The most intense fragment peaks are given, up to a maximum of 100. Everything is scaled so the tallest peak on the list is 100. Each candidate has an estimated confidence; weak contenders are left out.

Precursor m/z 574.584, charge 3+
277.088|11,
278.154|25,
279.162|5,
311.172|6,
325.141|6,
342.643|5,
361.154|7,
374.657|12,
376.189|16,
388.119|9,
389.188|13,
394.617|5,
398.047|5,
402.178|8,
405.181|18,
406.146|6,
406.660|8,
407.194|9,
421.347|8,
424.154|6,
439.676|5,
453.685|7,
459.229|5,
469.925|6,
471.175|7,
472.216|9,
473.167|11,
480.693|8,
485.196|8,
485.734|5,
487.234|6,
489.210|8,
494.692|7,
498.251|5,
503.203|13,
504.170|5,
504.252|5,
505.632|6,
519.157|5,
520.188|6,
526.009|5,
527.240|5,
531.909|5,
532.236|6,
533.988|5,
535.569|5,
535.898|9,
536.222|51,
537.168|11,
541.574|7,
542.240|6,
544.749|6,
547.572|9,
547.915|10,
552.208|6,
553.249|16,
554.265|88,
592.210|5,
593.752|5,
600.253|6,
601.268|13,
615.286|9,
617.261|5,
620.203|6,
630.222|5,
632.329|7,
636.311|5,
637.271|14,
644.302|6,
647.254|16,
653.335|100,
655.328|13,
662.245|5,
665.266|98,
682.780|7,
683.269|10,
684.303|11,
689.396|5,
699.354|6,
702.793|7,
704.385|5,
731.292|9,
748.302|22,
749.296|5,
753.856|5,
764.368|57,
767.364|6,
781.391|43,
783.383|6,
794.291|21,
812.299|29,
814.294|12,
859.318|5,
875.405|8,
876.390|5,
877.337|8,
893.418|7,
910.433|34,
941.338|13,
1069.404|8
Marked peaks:
y2+ 278.154
y3+ 407.194
y4+ 554.265
y5+ 653.335
y6+ 781.391
y7+ 910.433
y9++ 593.752
b3+ 405.181
b4+ 536.222
b5+ 665.266
b6+ 812.299
b7+ 941.338
b7++ 471.175
b8+ 1069.404
y3-H2O+ 389.188
y5-NH3+ 636.311
y6-NH3+ 764.368
y7-NH3+ 893.418
b5-CH4SO+ 601.268
b5-H2O+ 647.254
b6-CH4SO+ 748.302
b6-H2O+ 794.291
a5+ 637.271
p-CH4SO+++ 553.249
int M[Oxidation]E 277.088
int VFE 376.189
int M[Oxidation]EME 537.168
Best candidate: KM[Oxidation]EMEM[Oxidation]EQVFEMK
Est. probability: 95%
Chemical formula: C71H116N16O25S4
Explained intensity: 60%
Cleavages seen: 9 of 12
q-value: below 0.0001
Taxon: Homo sapiens
Observed mass: 1720.730 Da
Residues the ladder does not order: K1-E3, M12-K13

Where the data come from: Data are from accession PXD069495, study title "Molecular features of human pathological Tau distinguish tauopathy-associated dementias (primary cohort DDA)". Organism(s): Homo sapiens. Protease: trypsin. The mass spectrometer was timsTOF Pro.